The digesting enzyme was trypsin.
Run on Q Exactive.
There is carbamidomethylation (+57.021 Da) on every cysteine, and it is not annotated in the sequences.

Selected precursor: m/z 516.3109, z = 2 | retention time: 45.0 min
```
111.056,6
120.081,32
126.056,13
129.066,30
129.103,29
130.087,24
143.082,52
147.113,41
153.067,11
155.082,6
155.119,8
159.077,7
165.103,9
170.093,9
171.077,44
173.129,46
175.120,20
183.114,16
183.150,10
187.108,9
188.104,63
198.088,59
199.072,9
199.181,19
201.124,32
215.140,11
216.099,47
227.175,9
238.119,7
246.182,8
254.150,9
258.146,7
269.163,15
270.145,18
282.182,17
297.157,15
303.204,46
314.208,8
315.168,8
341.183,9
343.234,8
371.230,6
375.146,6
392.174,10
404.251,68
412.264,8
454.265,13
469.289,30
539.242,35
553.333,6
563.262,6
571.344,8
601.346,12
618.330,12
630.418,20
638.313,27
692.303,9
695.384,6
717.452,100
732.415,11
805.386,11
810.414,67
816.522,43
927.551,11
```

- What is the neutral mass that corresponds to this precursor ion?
  Result 1030.607 Da; calc: (m/z − 1.00728) × 2.

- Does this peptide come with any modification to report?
  None to report.

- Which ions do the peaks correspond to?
  y1-H2O 129.10
y1-NH3 130.09
y1 147.11
internal-TG 159.08
internal-TV-CO 173.13
internal-TV-H2O 183.11
internal-VS 187.11
a2 188.10
b2-H2O 198.09
b2-NH3 199.07
internal-LL-CO 199.18
internal-TV 201.12
internal-LT 215.14
b2 216.10
internal-LL 227.18
y2 246.18
internal-TGV 258.15
b3-H2O 297.16
y3 303.20
internal-SLL 314.21
b3 315.17
internal-LTGV 371.23
y4 404.25
y6 630.42
y7 717.45
y8 816.52

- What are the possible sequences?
  - NTVSLLTGVK (0.99)
Likely co-fragmented peptide: RVGVGPEDVVFCGR, 3+, precursor 516.27. Ions: y1 175.12, y3 392.17, b5 469.29, y4 539.24, y5 638.31, b7 695.38, b8 810.41